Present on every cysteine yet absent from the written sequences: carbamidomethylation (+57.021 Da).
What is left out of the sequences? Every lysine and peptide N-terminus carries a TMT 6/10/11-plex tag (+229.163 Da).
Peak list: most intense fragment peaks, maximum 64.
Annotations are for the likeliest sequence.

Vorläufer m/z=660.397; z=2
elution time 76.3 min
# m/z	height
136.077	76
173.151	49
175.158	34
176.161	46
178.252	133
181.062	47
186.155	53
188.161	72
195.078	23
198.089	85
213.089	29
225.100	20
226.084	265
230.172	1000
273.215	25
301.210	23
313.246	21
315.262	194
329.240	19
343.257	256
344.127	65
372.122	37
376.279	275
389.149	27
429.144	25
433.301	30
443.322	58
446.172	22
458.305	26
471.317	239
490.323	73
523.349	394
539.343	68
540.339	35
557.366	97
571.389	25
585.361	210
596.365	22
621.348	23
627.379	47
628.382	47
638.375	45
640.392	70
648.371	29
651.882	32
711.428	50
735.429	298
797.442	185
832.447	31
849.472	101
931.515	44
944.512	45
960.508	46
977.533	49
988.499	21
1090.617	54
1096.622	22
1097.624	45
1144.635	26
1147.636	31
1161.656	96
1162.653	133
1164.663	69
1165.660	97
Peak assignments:
376.279  y1
523.349  y2
638.375  y3
735.429  y4
849.472  y5
977.533  y6
343.257  b1
471.317  b2
585.361  b3
797.442  b5
944.512  b6
621.348  y3-NH3
832.447  y5-NH3
960.508  y6-NH3
315.262  a1
443.322  a2
557.366  a3
651.882  precursor-NH3^2+
213.089  PD internal
230.172  whole tag
Best hit: LQNPDFK (high)
Modified residues: only the fixed ones
Molecular formula: C55[13C]8H100N12[15N]2O16
Theoretical neutral mass: 1318.7651 Da
Explained intensity: 61%
Cleavages seen: 6 of 6
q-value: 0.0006
Organism: Desulfitobacterium hafniense
Order not shown by the fragments: none

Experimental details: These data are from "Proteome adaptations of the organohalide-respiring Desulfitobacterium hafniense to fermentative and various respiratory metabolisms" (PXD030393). The sample comes from Desulfitobacterium hafniense DCB-2. Conditions of this sample: strain: DCB-2; material: cells; extract: OFF-Gel peptide fraction; fraction: 06. Enzyme used for proteolysis: trypsin. Spectra were acquired by HCD fragmentation; the instrument was Orbitrap Fusion Lumos.